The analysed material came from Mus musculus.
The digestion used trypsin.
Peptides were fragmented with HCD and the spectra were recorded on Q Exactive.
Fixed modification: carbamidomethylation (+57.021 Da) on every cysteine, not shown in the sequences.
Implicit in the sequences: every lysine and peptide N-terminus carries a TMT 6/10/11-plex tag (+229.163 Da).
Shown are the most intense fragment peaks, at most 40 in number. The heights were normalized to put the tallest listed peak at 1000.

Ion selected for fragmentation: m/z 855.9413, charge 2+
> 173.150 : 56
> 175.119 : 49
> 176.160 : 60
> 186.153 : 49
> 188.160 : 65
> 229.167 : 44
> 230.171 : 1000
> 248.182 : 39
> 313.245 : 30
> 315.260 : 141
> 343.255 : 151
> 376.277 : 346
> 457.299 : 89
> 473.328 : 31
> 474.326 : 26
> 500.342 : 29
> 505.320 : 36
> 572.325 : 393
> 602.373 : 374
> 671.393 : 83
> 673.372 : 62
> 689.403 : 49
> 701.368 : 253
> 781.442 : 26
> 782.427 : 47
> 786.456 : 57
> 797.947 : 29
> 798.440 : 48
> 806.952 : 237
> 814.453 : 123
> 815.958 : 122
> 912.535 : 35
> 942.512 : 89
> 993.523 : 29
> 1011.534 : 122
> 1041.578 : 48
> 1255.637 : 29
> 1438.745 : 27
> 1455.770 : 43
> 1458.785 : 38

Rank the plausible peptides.
#1 LNDELQS(+79.97)PEK	99%

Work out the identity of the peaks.
376.277 = y1, 505.320 = y2, 602.373 = y3, 343.255 = b1, 457.299 = b2, 572.325 = b3, 701.368 = b4, 814.453 = b5, 942.512 = b6, 671.393 = y4-98, 912.535 = y6-98, 1041.578 = y7-98, 1011.534 = b7-98, 315.260 = a1, 673.372 = a4, 786.456 = a5, 806.952 = precursor-98^2+, 230.171 = tag ion

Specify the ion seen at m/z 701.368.
The signal at m/z 701.368 corresponds to b4, namely the first 4 residues (LNDE), charge 1+.

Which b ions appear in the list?
b1, b2, b3, b4, b5 and b6.

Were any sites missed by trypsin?
None.